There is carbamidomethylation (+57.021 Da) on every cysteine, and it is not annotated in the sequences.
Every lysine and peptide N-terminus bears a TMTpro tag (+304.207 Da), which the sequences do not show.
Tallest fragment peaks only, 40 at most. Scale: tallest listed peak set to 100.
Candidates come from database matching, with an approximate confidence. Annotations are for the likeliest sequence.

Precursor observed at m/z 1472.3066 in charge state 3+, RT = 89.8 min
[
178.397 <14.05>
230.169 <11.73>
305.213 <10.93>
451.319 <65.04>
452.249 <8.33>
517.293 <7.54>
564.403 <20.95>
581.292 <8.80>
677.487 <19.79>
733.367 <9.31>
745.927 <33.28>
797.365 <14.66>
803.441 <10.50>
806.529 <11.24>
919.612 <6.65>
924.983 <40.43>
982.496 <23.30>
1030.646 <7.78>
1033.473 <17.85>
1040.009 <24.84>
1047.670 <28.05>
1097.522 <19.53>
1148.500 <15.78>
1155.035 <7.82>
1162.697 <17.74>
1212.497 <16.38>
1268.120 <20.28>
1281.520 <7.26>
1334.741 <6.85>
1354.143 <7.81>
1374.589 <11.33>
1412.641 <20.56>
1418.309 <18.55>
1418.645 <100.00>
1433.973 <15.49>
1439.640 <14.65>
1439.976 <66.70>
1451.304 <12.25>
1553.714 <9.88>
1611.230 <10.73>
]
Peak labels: 451.319: y1 +K, 564.403: y2 +I, 677.487: y3 +L, 806.529: y4 +E, 919.612: y5 +L, 1047.670: y6 +Q, 1162.697: y7 +D, 1334.741: y9 +GD, 745.927: y10²⁺ +R, 803.441: y11²⁺ +D, 924.983: y13²⁺ +NE, 982.496: y14²⁺ +D, 1040.009: y15²⁺ +D, 1097.522: y16²⁺ +D, 1155.035: y17²⁺ +D, 1268.120: y19²⁺ +LL, 1354.143: y21²⁺ +GD, 452.249: b1 +M(ox), 581.292: b2 +E, 797.365: b4 +SE, 1212.497: b9, 1030.646: y6-NH3, 517.293: b2-CH4SO, 733.367: b4-CH4SO, 1033.473: b8-CH4SO, 1148.500: b9-CH4SO, 1281.520: b10-H3PO4, 1439.640: p-H3PO4³⁺, 305.213: tag ion, 1439.976: p-H3PO4³⁺ isotope
Likeliest peptide: M(ox)ESEGGADDS(ph)AEEGDLLDDDDNEDRGDDQLELIK (high, 99%)
Formula: C162[13C]14H279N42[15N]4O81PS | Calculated monoisotopic mass: 4413.8936 Da | Share of listed intensity explained: 72% | From protein: Heterogeneous nuclear ribonucleoproteins C1/C2 (HNRNPC, P07910) | Location: 251-284 | Species: Homo sapiens | Order not fixed by the main ion series: S3-E4, G5-D9, S10-E13, G14-D15, N22-E23, G26-D27

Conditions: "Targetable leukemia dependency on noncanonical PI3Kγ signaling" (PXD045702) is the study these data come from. Sample organism: Homo sapiens. Recorded for this sample: extract: phosphopeptide enrichment (Fe-NTA). The proteins underwent trypsin digestion. Mass spectrometer Orbitrap Fusion Lumos, fragmentation HCD.